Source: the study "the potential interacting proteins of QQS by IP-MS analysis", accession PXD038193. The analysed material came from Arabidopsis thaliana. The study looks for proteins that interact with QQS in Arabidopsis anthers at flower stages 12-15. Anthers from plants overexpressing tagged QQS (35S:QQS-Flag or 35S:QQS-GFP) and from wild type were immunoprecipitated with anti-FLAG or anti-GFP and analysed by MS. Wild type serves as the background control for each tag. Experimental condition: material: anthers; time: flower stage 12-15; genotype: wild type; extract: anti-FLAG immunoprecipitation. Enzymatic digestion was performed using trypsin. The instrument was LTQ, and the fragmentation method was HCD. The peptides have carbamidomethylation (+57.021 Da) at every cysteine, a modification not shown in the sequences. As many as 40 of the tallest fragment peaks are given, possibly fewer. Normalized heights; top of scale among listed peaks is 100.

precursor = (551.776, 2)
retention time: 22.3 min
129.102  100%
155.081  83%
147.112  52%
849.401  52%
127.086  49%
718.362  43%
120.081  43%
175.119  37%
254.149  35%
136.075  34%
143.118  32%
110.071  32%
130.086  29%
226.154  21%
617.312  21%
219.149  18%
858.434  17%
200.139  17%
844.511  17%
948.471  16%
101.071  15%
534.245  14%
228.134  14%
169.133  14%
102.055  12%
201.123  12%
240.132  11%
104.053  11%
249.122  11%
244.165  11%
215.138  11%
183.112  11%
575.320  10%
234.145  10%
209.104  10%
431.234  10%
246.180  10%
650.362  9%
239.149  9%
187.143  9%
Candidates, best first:
1. GPVMTWQQR: almost certain, 99%
Elemental formula: C48H75N15O13S
Cleavages seen: 6 of 8
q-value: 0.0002
Precursor neutral mass: 1101.537 Da
Residues the ladder does not order: G1-P2
Annotation: b2 at 155.08, y6 at 849.40, a2 at 127.09, y5 at 718.36, y1 at 175.12, b3 at 254.15, a3 at 226.15, y4 at 617.31, y7 at 948.47, imm Q at 101.07, imm M at 104.05, y3 at 431.23